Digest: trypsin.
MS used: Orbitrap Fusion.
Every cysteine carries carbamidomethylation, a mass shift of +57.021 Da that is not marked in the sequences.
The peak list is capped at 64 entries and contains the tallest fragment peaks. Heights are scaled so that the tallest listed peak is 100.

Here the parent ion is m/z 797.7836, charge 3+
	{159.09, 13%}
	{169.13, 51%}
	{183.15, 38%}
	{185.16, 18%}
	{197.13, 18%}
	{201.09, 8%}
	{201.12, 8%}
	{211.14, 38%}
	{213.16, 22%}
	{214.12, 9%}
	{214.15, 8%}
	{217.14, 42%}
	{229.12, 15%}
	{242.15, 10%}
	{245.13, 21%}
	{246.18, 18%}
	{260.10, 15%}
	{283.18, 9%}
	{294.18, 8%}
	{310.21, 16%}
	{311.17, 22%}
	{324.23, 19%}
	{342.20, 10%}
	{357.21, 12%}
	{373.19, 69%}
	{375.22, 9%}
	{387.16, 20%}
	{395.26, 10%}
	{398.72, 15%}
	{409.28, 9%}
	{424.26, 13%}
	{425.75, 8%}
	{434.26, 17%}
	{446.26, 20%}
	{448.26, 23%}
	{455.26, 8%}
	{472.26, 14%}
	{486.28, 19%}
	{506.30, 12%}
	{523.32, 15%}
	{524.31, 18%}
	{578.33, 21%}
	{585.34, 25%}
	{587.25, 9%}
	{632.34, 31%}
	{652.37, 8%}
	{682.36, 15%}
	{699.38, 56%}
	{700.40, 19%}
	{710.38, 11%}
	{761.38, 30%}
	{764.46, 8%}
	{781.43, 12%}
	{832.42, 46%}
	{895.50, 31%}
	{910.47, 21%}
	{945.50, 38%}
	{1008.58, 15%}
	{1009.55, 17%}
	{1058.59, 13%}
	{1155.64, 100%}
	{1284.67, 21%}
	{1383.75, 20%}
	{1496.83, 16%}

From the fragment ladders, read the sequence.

The 3+ precursor at m/z 797.7836 corresponds to a neutral mass of 2390.329 Da.

y series, C-terminal end first, starting from the mass of water plus a proton (19.018):
y2 246.18: +227.16 = possibly K + V (order not shown)
y3 375.22: +129.04 = E
y4 446.26: +71.04 = A
y5 632.34: +186.08 = W
y6 761.38: +129.04 = E
y7 832.42: +71.04 = A
y8 945.50: +113.08 = L/I
y9 1058.59: +113.09 = L/I
y10 1155.64: +97.05 = P
y11 1284.67: +129.03 = E
y12 1383.75: +99.08 = V
y13 1496.83: +113.08 = L/I
Gap between the last y ion and the whole peptide (MH+): 894.51 = residues left unassigned

From a start of one proton (1.007), the b ions read from the N-terminal end:
b2 245.13: +244.12 = possibly F + P, or L/I + M (order not shown)
b3 373.19: +128.06 = Q
b4 486.28: +113.09 = L/I
b5 585.34: +99.06 = V
b6 699.38: +114.04 = N
b8 895.50: +196.12 = possibly P + V (order not shown)
b9 1008.58: +113.08 = L/I

Reading, N- to C-terminus: [gap 244.12]QLVN[gap 196.12]LVEPLLAEWAE[gap 227.16] (unresolved stretches are given as masses). L = Leu or Ile.

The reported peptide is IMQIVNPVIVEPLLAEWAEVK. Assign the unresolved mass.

244.12 = IM (calculated 244.125)
196.12 = PV (calculated 196.121)
227.16 = VK (calculated 227.163)
The peptide's calculated mass is 2390.328 Da.

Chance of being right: 99%
Assigned peaks:
159.09  imm. W
169.13  int PV-28
183.15  int PL-28
185.16  int IV-28
197.13  int PV
201.09  int AE
201.12  int VE-28
211.14  int PL
213.16  int IV
214.12  int VN
214.15  int QI-28
217.14  a2
229.12  int VE
242.15  int QI
245.13  b2
246.18  y2
260.10  int MQ
310.21  int PVI
311.17  int VNP
324.23  int PLL
342.20  int IVE
357.21  y3-18
373.19  b3
375.22  y3
387.16  int AEW
395.26  int PLLA
409.28  int PVIV
424.26  int IVNP
446.26  y4
455.26  int QIVN
472.26  int MQIV
486.28  b4
524.31  int PLLAE
578.33  y10^2
585.34  b5
632.34  y5
699.38  b6
710.38  int PLLAEW
761.38  y6
832.42  y7
895.50  b8
945.50  y8
1008.58  b9
1058.59  y9
1155.64  y10
1284.67  y11
1383.75  y12
1496.83  y13